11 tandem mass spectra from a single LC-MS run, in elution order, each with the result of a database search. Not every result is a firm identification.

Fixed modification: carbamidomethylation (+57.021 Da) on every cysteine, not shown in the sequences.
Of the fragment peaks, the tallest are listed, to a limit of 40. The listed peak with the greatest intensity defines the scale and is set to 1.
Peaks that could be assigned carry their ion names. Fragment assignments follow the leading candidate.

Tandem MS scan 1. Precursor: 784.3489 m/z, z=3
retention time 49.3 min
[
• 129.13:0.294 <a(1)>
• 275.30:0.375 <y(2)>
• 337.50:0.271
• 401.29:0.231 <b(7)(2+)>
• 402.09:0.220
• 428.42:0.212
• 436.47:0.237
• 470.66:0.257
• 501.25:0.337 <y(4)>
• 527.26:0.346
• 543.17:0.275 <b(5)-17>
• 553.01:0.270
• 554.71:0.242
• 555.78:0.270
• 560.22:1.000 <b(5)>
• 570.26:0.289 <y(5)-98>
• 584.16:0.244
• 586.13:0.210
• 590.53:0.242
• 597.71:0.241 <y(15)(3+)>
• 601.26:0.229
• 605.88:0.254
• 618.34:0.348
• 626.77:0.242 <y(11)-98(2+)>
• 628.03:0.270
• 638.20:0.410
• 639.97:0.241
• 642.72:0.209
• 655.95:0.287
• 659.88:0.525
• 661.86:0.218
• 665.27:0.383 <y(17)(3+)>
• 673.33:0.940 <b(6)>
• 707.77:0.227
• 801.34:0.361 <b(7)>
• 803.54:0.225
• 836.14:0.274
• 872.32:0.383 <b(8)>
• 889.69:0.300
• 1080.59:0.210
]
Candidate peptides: {"RSNSDLQAQTASQS[+79.9663]QS[+79.9663]PEKK at M+1": "40%", "RSNSDLQAQTAS[+79.9663]QSQS[+79.9663]PEKK at M+1": "25%", "RSNSDLQAQT[+79.9663]ASQSQS[+79.9663]PEKK at M+1": "15%"}
Positional isomers that this scan does not fully resolve.

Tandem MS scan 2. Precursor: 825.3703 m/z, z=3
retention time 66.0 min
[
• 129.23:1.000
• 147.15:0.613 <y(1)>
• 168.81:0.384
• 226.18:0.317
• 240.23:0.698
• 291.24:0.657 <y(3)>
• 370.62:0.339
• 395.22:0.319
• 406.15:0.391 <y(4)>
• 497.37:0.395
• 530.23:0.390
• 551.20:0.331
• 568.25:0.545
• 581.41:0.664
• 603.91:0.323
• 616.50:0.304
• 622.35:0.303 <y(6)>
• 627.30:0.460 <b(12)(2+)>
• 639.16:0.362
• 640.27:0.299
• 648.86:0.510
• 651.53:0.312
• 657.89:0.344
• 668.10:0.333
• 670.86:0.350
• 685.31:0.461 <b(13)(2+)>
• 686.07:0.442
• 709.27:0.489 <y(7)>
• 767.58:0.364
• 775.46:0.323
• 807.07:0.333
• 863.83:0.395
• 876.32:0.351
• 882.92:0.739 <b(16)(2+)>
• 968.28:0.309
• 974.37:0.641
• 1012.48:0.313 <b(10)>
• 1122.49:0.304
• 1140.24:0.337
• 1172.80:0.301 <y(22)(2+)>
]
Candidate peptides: {"KNADANLGVEKIDS[+79.9663]NDSSEDGSK at M+1": "85%", "KNADANLGVEKIDSNDS[+79.9663]SEDGSK at M+1": "10%"}
Positional isomers that this scan does not fully resolve.

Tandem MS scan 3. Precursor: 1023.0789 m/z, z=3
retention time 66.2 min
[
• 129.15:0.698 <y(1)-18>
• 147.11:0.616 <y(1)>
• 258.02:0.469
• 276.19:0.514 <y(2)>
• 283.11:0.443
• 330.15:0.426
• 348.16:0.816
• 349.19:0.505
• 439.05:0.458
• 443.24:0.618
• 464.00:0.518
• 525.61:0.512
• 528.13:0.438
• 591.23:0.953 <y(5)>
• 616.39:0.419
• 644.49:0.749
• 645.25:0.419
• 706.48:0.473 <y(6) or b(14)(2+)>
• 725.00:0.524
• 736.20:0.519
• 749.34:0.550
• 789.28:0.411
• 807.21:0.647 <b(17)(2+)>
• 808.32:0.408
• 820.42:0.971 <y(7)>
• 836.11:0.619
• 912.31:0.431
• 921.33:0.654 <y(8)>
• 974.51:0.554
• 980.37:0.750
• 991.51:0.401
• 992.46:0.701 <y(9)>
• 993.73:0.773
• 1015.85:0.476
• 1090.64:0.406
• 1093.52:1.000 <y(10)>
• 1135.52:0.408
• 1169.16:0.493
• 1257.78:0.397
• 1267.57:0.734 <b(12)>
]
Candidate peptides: {"DERN[+0.9840]EYGSGSGNGSGSGSCDTATNDSDLEK": "45%", "DERNEYGSGSGN[+0.9840]GSGSGSCDTATNDSDLEK": "30%"}
Positional isomers that this scan does not fully resolve.

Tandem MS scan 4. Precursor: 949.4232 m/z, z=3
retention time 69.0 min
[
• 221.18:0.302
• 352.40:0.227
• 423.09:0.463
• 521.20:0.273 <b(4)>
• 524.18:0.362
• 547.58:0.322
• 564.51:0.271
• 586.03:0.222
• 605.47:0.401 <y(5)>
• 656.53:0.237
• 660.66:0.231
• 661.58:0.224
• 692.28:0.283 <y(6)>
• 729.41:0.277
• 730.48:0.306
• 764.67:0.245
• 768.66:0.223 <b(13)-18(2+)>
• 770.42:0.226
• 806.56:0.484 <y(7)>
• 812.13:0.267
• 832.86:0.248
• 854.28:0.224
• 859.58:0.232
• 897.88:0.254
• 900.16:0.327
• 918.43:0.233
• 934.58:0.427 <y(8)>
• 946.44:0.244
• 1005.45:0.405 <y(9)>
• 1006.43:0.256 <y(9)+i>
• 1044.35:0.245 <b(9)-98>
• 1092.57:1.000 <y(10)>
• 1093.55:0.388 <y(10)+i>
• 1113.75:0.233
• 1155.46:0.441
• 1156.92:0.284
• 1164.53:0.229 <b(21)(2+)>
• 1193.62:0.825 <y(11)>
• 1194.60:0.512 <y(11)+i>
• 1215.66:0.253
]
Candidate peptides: {"T[+79.9663]THTPNRSS[+79.9663]PLSNVTSAQNSSSQQR at M+1": "25%", "TTHT[+79.9663]PNRSS[+79.9663]PLSNVTSAQNSSSQQR at M+1": "25%", "TT[+79.9663]HTPNRSS[+79.9663]PLSNVTSAQNSSSQQR at M+1": "15%", "T[+79.9663]THTPNRS[+79.9663]SPLSNVTSAQNSSSQQR at M+1": "5%"}
Positional isomers that this scan does not fully resolve.

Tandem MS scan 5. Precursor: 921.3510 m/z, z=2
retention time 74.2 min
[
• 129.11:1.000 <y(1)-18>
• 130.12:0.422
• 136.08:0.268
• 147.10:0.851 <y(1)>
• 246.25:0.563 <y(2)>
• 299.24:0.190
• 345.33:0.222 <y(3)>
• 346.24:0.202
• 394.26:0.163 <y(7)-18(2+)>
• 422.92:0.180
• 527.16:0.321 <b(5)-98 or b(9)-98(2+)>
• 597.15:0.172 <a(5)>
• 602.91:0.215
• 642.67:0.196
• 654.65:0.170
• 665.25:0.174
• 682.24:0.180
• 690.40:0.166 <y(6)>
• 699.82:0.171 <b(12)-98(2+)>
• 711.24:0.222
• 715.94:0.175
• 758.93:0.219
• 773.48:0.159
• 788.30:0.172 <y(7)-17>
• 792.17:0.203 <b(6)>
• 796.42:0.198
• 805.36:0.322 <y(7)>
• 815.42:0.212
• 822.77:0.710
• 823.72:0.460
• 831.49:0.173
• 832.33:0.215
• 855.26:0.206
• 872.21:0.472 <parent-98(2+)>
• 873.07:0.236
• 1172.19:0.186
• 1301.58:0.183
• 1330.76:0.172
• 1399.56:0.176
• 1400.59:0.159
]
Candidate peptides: {"KTLS[+79.9663]DS[+79.9663]DEDDDDVVK at M+1": "50%", "KT[+79.9663]LSDS[+79.9663]DEDDDDVVK at M+1": "35%", "KT[+79.9663]LS[+79.9663]DSDEDDDDVVK at M+1": "15%"}
Positional isomers that this scan does not fully resolve.

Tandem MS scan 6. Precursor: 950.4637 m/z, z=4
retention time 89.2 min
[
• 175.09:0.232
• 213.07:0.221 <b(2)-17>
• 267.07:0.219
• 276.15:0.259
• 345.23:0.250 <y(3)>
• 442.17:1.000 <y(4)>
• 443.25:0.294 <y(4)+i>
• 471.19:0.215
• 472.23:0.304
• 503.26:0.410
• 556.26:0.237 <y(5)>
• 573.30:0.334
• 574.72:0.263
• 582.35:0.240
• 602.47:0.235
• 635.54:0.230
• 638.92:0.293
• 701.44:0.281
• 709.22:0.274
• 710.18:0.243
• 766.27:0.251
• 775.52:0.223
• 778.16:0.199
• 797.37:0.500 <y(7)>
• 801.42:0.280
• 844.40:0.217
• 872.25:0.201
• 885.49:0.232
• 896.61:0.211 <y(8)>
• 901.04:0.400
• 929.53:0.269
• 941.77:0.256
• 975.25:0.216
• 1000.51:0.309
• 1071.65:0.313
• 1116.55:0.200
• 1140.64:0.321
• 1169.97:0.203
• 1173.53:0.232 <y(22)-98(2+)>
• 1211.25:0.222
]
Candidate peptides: {"KTSNSNLNSHLAST[+79.9663]PTTSTNQTTSNSFVLQNPPTK at M+1": "10%", "KTSNS[+79.9663]NLNSHLASTPTTSTNQTTSNSFVLQNPPTK at M+1": "10%", "KTS[+79.9663]NSNLNSHLASTPTTSTNQTTSNSFVLQNPPTK at M+1": "5%", "KTSNSNLNS[+79.9663]HLASTPTTSTNQTTSNSFVLQNPPTK at M+1": "5%"}
Positional isomers that this scan does not fully resolve.

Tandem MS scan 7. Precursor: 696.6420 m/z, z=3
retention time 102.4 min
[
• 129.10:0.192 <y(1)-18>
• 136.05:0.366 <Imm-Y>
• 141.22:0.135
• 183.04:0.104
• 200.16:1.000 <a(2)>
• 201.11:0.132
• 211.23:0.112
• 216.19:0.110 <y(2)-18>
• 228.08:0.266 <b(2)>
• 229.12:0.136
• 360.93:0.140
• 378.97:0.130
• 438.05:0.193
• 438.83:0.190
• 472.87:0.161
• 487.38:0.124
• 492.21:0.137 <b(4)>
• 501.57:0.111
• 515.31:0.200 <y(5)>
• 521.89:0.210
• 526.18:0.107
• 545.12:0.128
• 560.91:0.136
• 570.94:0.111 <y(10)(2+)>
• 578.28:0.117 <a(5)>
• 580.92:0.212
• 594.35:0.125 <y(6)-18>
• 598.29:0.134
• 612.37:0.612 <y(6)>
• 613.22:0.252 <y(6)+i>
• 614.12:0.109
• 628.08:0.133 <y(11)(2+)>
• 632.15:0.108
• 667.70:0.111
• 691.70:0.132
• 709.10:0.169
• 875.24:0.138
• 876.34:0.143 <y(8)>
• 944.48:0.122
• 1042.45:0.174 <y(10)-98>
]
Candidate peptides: {"NIYTNINNPS[+79.9663]PS[+79.9663]PPPSSK at M+1": "90%"}

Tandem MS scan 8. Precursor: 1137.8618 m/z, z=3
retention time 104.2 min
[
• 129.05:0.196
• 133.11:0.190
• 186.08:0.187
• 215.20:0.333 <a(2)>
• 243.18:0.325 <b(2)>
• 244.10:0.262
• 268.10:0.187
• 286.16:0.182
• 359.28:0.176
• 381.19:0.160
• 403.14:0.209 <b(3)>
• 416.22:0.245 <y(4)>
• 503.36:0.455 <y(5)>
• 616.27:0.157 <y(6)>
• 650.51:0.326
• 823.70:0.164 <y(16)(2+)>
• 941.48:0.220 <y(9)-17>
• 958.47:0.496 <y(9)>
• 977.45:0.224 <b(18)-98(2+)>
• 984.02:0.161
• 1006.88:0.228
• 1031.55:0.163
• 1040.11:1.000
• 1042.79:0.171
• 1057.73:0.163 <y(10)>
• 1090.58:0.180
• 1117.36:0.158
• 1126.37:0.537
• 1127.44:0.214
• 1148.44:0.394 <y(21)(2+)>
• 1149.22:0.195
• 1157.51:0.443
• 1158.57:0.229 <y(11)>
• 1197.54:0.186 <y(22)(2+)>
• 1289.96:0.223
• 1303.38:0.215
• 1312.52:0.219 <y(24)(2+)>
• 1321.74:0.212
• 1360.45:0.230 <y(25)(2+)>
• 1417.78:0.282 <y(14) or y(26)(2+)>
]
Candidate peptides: {"IECSSNPDDPIRVTT[+79.9663]PMGTTTVNNNISPSGR at M+1": "35%", "IECSS[+79.9663]NPDDPIRVTTPMGTTTVNNNISPSGR at M+1": "30%", "IECS[+79.9663]SNPDDPIRVTTPMGTTTVNNNISPSGR at M+1": "25%", "IECSSNPDDPIRVT[+79.9663]TPMGTTTVNNNISPSGR at M+1": "10%"}
Positional isomers that this scan does not fully resolve.

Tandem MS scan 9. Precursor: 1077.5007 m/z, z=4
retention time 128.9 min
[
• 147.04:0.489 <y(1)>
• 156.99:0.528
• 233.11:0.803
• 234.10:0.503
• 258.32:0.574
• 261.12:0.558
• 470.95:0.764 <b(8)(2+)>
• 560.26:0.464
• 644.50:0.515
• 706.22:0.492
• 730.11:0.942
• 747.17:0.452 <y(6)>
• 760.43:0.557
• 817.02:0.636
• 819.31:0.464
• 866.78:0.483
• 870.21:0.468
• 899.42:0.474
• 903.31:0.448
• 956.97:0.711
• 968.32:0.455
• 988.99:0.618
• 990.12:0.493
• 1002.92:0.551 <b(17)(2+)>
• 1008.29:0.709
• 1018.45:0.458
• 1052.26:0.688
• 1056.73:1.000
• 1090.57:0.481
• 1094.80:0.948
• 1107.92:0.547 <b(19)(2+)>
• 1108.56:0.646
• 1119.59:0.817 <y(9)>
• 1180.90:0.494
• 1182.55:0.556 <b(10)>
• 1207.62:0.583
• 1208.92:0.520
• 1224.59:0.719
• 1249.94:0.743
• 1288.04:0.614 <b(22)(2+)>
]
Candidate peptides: {"SDKTDDYDIEIAPQRQEPLPYVPEGY[+79.9663]SPFQQDDIEK at M+1": "30%", "SDKTDDYDIEIAPQRQEPLPYVPEGYS[+79.9663]PFQQDDIEK at M+1": "20%", "SDKTDDYDIEIAPQRQEPLPY[+79.9663]VPEGYSPFQQDDIEK at M+1": "5%"}
Positional isomers that this scan does not fully resolve.

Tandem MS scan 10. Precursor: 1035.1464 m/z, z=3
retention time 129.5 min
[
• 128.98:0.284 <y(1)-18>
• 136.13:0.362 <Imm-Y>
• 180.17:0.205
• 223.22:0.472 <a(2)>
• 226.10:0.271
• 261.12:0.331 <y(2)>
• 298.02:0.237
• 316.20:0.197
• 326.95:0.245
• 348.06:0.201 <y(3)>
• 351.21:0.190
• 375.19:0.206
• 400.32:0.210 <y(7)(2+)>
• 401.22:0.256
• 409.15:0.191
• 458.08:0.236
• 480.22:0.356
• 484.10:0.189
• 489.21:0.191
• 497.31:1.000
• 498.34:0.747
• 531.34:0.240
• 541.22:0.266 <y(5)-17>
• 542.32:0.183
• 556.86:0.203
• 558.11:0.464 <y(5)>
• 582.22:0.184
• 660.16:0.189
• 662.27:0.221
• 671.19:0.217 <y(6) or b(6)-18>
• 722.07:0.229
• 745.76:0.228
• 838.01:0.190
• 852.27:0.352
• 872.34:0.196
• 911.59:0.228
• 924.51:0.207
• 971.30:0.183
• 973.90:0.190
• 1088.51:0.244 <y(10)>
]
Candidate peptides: {"SYM[+15.9949]SGFFTGGNS[+79.9663]PMINNLSDSKLPISNK at M+1": "35%", "SYMSGFFTGGNS[+79.9663]PM[+15.9949]INNLSDSKLPISNK at M+1": "25%", "SYM[+15.9949]SGFFTGGNSPMINNLS[+79.9663]DSKLPISNK at M+1": "5%", "SYM[+15.9949]SGFFTGGNSPMINNLSDS[+79.9663]KLPISNK at M+1": "5%"}
Positional isomers that this scan does not fully resolve.

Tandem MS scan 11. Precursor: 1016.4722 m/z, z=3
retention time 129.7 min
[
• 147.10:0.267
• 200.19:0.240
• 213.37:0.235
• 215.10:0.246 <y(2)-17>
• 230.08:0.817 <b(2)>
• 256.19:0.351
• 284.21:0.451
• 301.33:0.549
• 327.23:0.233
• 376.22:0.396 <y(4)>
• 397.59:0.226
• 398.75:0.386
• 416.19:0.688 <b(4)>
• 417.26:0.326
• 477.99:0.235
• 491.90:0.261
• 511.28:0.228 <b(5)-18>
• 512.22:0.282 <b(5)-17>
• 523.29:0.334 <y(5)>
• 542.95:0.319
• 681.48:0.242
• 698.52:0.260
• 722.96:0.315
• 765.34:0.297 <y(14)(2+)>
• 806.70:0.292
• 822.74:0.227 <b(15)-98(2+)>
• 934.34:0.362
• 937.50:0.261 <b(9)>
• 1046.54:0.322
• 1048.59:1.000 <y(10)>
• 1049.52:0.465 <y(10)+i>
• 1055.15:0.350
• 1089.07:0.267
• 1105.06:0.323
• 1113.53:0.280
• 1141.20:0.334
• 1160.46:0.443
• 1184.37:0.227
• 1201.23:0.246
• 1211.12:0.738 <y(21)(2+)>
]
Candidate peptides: {"DNADLPVDPYHLS[+79.9663]PQQQPSNNLFGSGR at M+1": "60%", "DNADLPVDPY[+79.9663]HLSPQQQPSNNLFGSGR at M+1": "25%"}
Positional isomers that this scan does not fully resolve.

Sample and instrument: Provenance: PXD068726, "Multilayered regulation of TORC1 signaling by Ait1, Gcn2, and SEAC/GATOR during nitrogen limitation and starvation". The sample was sourced from Saccharomyces cerevisiae. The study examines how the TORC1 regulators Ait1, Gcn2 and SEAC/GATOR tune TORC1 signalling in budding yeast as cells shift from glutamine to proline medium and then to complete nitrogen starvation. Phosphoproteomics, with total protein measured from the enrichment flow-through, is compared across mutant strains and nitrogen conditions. The peptides come from proteins digested with trypsin. The instrument in this experiment was Orbitrap Fusion Lumos. Fragments were measured at unit resolution, so match them within 0.5 m/z.